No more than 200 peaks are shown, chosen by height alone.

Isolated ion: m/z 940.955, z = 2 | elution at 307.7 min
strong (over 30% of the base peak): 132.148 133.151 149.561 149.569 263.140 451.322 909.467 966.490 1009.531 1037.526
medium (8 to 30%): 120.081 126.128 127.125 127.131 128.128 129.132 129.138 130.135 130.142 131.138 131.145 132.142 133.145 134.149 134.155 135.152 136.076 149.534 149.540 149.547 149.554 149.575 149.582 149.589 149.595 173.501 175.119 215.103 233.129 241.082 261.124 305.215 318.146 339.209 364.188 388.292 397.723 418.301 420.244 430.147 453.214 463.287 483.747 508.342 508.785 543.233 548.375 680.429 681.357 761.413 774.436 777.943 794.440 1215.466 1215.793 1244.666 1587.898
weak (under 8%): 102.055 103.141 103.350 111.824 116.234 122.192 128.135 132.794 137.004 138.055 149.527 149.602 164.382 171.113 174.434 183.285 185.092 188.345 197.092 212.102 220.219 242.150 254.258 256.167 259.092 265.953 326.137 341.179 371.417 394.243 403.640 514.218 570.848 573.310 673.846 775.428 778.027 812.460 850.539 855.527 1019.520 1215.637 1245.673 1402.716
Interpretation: (tmtpro)-DFNLDGAPYGYTPF (confident, 99%)
Modifications: a TMTpro tag on the N-terminus
Chemical formula: C83[13C]7H122N16[15N]2O26
Explained intensity: 50%
Cleavages seen: 8 of 13
Neutral mass: 1879.895 Da
Order taken from the database: F2-N3, P8-Y11, P13-F14
Interpreted peaks:
120.081  imm. F
126.128  reporter ion
127.125  reporter ion
127.131  reporter ion
128.128  reporter ion
128.135  reporter ion
129.132  reporter ion
129.138  reporter ion
130.135  reporter ion
130.142  reporter ion
131.138  reporter ion
131.145  reporter ion
132.142  reporter ion
132.148  reporter ion
133.145  reporter ion
133.151  reporter ion
134.149  reporter ion
134.155  reporter ion
135.152  reporter ion
136.076  imm. Y
263.140  y2
305.215  cleaved tag
318.146  PYG internal
364.188  y3
420.244  b1
681.357  b3
794.440  b4
909.467  b5
966.490  b6
1009.531  a7
1019.520  b7-H2O
1037.526  b7

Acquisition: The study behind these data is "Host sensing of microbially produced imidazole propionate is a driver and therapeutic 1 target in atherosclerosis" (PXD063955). Species of origin: Mus musculus. Digestion was done with trypsin. Fragmentation: HCD; instrument: Orbitrap Fusion.